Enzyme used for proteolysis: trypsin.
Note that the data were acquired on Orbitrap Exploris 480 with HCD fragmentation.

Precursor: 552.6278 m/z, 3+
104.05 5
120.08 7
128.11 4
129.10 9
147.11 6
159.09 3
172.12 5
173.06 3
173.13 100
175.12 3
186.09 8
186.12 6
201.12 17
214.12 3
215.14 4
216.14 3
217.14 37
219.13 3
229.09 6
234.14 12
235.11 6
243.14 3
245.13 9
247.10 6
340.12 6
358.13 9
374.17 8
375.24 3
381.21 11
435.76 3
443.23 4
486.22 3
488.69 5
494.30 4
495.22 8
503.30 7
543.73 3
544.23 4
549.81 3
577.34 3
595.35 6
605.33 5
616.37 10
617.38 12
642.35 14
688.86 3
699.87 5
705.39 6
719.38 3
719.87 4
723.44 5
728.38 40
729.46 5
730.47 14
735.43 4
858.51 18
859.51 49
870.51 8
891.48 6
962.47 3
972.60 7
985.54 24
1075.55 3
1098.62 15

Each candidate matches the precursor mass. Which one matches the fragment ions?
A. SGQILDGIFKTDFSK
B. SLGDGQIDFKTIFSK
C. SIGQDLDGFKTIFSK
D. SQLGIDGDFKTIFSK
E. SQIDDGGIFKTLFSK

SLGDGQIDFKTIFSK, labeled B. Matched b and y fragment ions: 4 for A, 15 for B, 11 for C, 9 for D and 8 for E.

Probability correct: 0.99
Fragment ions: 120.08 -> F immonium, 129.10 -> y1-H2O, 147.11 -> y1, 173.06 -> int. GD, 173.13 -> a2, 186.09 -> int. GQ, 201.12 -> b2, 215.14 -> int. TI, 216.14 -> y2-H2O, 234.14 -> y2, 235.11 -> int. FS, 358.13 -> int. GDGQ, 381.21 -> y3, 435.76 -> y7²⁺, 494.30 -> y4, 549.81 -> y9²⁺, 577.34 -> y5-H2O, 595.35 -> y5, 605.33 -> y10-NH3²⁺, 642.35 -> y11²⁺, 699.87 -> y12²⁺, 719.38 -> y13-H2O²⁺, 719.87 -> y13-NH3²⁺, 723.44 -> y6, 728.38 -> y13²⁺, 870.51 -> y7, 985.54 -> y8, 1098.62 -> y9
Likely also present: MIEILQSLR, charge 2, m/z 551.82; its peaks: 175.12 -> y1, 245.13 -> b2, 374.17 -> b3, 375.24 -> y3, 503.30 -> y4, 616.37 -> y5, 729.46 -> y6, 858.51 -> y7